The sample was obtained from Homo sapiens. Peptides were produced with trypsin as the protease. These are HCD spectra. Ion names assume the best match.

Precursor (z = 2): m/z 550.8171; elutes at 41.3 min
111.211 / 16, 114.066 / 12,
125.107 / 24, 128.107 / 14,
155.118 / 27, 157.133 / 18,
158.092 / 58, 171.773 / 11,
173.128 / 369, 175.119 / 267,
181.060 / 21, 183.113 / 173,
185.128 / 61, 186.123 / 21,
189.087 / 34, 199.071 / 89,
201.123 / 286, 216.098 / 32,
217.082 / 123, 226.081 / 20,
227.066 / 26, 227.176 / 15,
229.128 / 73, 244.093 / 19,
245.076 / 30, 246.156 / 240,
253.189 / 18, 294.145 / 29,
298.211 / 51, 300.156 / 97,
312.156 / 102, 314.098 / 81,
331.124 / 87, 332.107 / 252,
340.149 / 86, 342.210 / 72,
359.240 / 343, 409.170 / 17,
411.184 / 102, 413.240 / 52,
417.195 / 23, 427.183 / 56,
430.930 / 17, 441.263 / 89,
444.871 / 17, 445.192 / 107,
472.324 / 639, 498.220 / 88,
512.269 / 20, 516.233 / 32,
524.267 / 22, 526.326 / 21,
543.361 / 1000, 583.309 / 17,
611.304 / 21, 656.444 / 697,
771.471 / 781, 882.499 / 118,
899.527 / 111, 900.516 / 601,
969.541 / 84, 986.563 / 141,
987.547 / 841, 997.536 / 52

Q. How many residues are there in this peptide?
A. Residues: 10.

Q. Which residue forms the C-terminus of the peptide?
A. Arginine, symbol R.

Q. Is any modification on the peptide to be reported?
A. Yes. On the peptide: deamidation on Q3.

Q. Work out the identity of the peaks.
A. [(157.13, "int(LA-CO)"), (158.09, "y1-NH3"), (173.13, "a2"), (175.12, "y1"), (183.11, "b2-H2O"), (185.13, "int(LA)"), (189.09, "int(SQ[Deamidated]-CO)"), (199.07, "int(SQ[Deamidated]-H2O)"), (201.12, "b2"), (217.08, "int(SQ[Deamidated])"), (227.18, "int(LI)"), (229.13, "y2-NH3"), (245.08, "int(Q[Deamidated]D)"), (246.16, "y2"), (298.21, "int(LAL)"), (300.16, "int(DLA)"), (312.16, "b3-H2O"), (314.10, "int(SQ[Deamidated]D-H2O)"), (332.11, "int(SQ[Deamidated]D)"), (342.21, "y3-NH3"), (359.24, "y3"), (413.24, "int(DLAL)"), (417.20, "a4"), (427.18, "b4-H2O"), (445.19, "b4"), (472.32, "y4"), (543.36, "y5"), (611.30, "b6-H2O"), (656.44, "y6"), (771.47, "y7"), (882.50, "y8-H2O"), (900.52, "y8"), (969.54, "y9-H2O"), (987.55, "y9")]

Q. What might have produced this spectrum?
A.
* ISQ[Deamidated]DLALIAR (confidence 99%)